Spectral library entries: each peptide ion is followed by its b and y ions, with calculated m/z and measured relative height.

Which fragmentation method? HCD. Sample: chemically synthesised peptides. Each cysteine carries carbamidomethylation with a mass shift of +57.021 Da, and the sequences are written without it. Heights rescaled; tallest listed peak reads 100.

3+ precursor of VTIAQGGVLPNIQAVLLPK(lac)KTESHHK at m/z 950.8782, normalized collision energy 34
```text
147.11 4 = y1
201.12 27 = b2
284.17 13 = y2
314.21 13 = b3
385.24 16 = b4
421.23 4 = y3
508.26 8 = y4
513.30 3 = b5
582.31 8 = y9(2+)
627.35 4 = b7
637.31 7 = y5
638.85 3 = y10(2+)
726.41 2 = b8
738.35 9 = y6
839.50 3 = b9
844.48 6 = y14(2+)
866.45 9 = y7
901.02 4 = y15(2+)
1006.57 47 = y17(2+)
1050.59 3 = b11
1063.11 16 = y18(2+)
1066.56 4 = y8
1141.16 3 = y20(2+)
1163.62 100 = y9
1169.67 11 = y21(2+)
1269.21 2 = y23(2+)
1276.70 30 = y10
1389.78 32 = y11
1488.85 16 = y12
1559.89 15 = y13
1687.95 10 = y14
1801.03 3 = y15
```

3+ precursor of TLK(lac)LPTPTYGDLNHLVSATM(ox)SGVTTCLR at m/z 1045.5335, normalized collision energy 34
```text
175.12 67 = y1
215.14 69 = b2
288.20 19 = y2
415.26 100 = b3
749.40 14 = y6
881.93 32 = y16(2+)
995.99 32 = y18(2+)
1106.03 25 = y20(2+)
```

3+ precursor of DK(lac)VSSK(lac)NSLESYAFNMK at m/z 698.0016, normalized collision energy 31
```text
147.11 16 = y1
208.11 1 = b3(2+)
278.15 17 = y2
305.65 1 = y5(2+)
316.15 100 = b2
392.20 26 = y3
395.20 4 = b6(2+)
415.22 51 = b3
452.22 6 = b7(2+)
495.74 15 = b8(2+)
502.25 16 = b4
539.26 37 = y4
552.28 2 = b9(2+)
589.28 7 = b5
595.28 2 = y10(2+)
610.30 44 = y5
616.80 1 = b10(2+)
652.30 1 = y11(2+)
660.32 2 = b11(2+)
741.85 1 = b12(2+)
752.36 3 = y12(2+)
773.37 23 = y6
777.37 1 = b13(2+)
789.40 10 = b6
839.39 1 = y14(2+)
860.40 61 = y7
903.44 5 = b7
907.93 3 = b15(2+)
973.45 6 = b16(2+)
989.44 51 = y8
1102.52 13 = y9
1189.56 5 = y10
1303.60 7 = y11
1319.63 1 = b11
```

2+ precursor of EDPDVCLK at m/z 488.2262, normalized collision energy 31
```text
147.11 14 = y1
245.08 11 = b2
260.20 11 = y2
366.19 100 = y6(2+)
420.23 23 = y3
423.70 2 = y7(2+)
457.16 2 = b4
519.30 20 = y4
556.22 1 = b5
634.32 32 = y5
731.38 41 = y6
846.40 2 = y7
```

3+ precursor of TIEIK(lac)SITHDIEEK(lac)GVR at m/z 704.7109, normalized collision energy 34
```text
175.12 27 = y1
215.14 100 = b2
274.19 4 = y2
331.21 18 = y3
344.18 31 = b3
457.27 2 = b4
531.32 24 = y4
577.79 21 = y9(2+)
628.32 21 = y10(2+)
660.37 26 = y5
662.36 2 = b11(2+)
684.86 11 = y11(2+)
728.38 43 = y12(2+)
789.41 31 = y6
828.43 68 = y13(2+)
884.98 34 = y14(2+)
902.49 36 = y7
949.50 88 = y15(2+)
1006.04 4 = y16(2+)
1017.52 64 = y8
1154.58 52 = y9
1255.63 78 = y10
1368.71 20 = y11
1455.74 36 = y12
1655.86 4 = y13
```

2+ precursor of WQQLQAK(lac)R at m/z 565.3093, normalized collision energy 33
```text
175.12 17 = y1
315.15 22 = b2
344.21 1 = y5(2+)
375.24 9 = y2
443.20 7 = b3
446.27 22 = y3
472.27 1 = y7(2+)
556.29 1 = b4
574.33 33 = y4
687.41 46 = y5
815.47 100 = y6
943.53 24 = y7
```

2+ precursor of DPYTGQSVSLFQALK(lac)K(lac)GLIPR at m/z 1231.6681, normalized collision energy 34
```text
175.12 27 = y1
213.09 32 = b2
272.17 87 = y2
376.15 40 = b3
385.26 22 = y3
477.20 30 = b4
498.34 6 = y4
534.22 14 = b5
555.36 68 = y5
662.28 23 = b6
749.31 12 = b7
755.48 35 = y6
848.38 9 = b8
935.41 7 = b9
955.59 30 = y7
1068.68 38 = y8
1139.71 50 = y9
1267.77 53 = y10
1414.84 73 = y11
1527.93 31 = y12
1614.96 100 = y13
1714.03 27 = y14
1801.06 39 = y15
1986.14 14 = y17
```

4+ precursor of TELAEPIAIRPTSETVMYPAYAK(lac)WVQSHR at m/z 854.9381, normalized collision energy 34
```text
175.12 11 = y1
231.10 100 = b2
312.18 5 = y2
344.18 38 = b3
399.21 13 = y3
415.22 15 = b4
416.22 2 = y9(3+)
506.77 5 = y7(2+)
527.27 21 = y4
542.29 5 = y8(2+)
544.26 5 = b5
603.30 4 = y14(3+)
623.82 7 = y9(2+)
626.34 23 = y5
707.86 44 = y11(2+)
789.40 17 = y12(2+)
805.43 2 = b15(2+)
812.42 41 = y6
854.92 8 = y13(2+)
958.50 5 = y24(3+)
1012.53 28 = y7
1083.57 30 = y8
1246.63 24 = y9
1317.67 13 = y10
1414.72 98 = y11
1437.24 3 = y24(2+)
1577.79 15 = y12
1609.84 4 = b15
1708.83 4 = y13
```

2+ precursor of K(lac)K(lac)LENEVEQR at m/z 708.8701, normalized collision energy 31
```text
175.12 21 = y1
303.18 28 = y2
401.24 54 = b2
432.22 19 = y3
514.32 23 = b3
531.29 14 = y4
608.81 3 = y9(2+)
643.37 5 = b4
660.33 8 = y5
757.41 2 = b5
774.37 23 = y6
903.42 44 = y7
985.52 1 = b7
1016.50 100 = y8
1114.56 1 = b8
1216.62 17 = y9
```

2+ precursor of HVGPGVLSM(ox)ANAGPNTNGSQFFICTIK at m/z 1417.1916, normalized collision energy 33
```text
237.13 70 = b2
547.30 100 = b6
660.38 82 = b7
1200.61 97 = y10
```